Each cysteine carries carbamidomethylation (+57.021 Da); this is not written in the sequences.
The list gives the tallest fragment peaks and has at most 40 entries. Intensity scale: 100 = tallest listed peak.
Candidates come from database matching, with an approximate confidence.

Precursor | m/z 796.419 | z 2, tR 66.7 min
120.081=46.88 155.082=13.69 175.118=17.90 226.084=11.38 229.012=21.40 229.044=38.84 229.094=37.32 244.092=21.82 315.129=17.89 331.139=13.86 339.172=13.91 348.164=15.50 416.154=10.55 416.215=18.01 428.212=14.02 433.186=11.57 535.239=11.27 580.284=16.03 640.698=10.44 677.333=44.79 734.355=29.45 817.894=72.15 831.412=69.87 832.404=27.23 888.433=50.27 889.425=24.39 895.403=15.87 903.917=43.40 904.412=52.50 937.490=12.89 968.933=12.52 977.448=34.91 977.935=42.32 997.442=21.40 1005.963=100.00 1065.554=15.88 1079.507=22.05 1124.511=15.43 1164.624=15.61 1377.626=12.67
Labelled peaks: 937.490: y8+, 1065.554: y9+ +Q, 1164.624: y10+ +V, 315.129: b3+ +ADQ, 428.212: b4+ +L, 120.081: immonium F
Interpretation: ADQLVQSFAELDKK 0.90
PTMs: none
Calculated mass: 1590.8253 Da
Cleavages seen: 4 of 13
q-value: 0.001
Protein match: Spectrin beta chain, non-erythrocytic 4 (SPTBN4, Q9H254)
Organism: Homo sapiens
Measured neutral mass: 1590.823 Da
Order not shown by the fragments: A1-Q3, S7-K14

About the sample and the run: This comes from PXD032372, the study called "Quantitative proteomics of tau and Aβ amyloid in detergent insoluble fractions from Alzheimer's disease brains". Origin (species): Homo sapiens. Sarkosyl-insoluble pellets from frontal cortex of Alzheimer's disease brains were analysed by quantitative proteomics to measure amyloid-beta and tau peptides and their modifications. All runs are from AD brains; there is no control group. The sample: material: frontal cortex; clinical group: Alzheimer's disease. Protein digestion was performed with trypsin. Recorded with HCD fragmentation (instrument: Orbitrap Eclipse).